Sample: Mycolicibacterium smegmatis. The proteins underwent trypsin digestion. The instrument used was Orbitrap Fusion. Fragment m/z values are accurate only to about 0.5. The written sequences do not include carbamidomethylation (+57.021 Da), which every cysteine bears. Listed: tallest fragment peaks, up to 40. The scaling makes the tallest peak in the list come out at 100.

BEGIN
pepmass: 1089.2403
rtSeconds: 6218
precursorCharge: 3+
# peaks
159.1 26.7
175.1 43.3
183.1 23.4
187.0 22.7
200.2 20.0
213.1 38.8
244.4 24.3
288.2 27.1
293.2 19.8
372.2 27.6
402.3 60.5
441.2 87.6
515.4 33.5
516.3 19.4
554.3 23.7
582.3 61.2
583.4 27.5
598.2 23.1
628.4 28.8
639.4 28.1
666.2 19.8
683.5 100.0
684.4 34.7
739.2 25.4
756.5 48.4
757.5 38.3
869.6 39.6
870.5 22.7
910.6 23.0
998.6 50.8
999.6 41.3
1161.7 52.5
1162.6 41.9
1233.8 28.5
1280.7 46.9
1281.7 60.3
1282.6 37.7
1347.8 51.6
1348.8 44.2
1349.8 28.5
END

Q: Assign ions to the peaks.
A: y1 +R 175.1; y2 +I 288.2; y3 +N 402.3; y4 +I 515.4; y5 +L 628.4; y6 +Q 756.5; y7 +I 869.6; y8 +E 998.6; y9 +Y 1161.7; y11 +DA 1347.8; b3 +SRQ 372.2; b3++ 187.0; b5 +PI 582.3; b6 +T 683.5; b12 1280.7; b17++ 910.6; a4 441.2; a5 554.3; b5 isotope 583.4; b6 isotope 684.4; y7 isotope 870.5; y8 isotope 999.6; y9 isotope 1162.6; y11 isotope 1348.8

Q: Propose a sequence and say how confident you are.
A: SRQPITPLTDGNPDIDVVDAYEIQLINIR
Match confidence: 0.99

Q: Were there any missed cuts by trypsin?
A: Cleavage was missed after R2, for a total of 1.